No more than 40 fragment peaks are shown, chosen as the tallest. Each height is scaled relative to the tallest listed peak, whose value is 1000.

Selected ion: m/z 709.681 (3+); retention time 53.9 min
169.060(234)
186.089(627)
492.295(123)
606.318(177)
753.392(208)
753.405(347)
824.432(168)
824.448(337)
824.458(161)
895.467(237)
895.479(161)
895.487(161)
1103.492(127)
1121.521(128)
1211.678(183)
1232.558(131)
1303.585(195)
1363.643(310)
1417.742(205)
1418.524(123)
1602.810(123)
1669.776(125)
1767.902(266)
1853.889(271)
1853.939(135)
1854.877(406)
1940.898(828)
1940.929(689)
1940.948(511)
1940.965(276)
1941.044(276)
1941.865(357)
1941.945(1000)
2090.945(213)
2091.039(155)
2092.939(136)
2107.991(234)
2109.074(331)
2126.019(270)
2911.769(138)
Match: GQSSFEKPNEQAAFNFLGR, probable
Modified residues: none | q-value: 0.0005 | Measured neutral mass: 2126.021 Da | Order not shown by the fragments: G1-Q2, F5-Q11, F14-N15, F16-R19
Ion assignments:
- b(2)-NH3, 169.060
- b(2), 186.089
- y(4), 492.295
- y(6), 753.405
- y(7), 824.448
- y(8), 895.479
- b(11), 1232.558
- b(12), 1303.585
- y(14)-H2O, 1602.810
- y(15), 1767.902
- y(16), 1854.877
- y(17), 1941.945

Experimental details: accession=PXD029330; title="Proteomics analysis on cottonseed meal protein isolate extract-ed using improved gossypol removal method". The origin of the sample is Gossypium hirsutum. Recorded for this sample: material: cottonseed meal protein isolate; treatment: gossypol removal (phosphoric acid in ethanol). Protein digestion was performed with trypsin. Measured on TripleTOF 6600.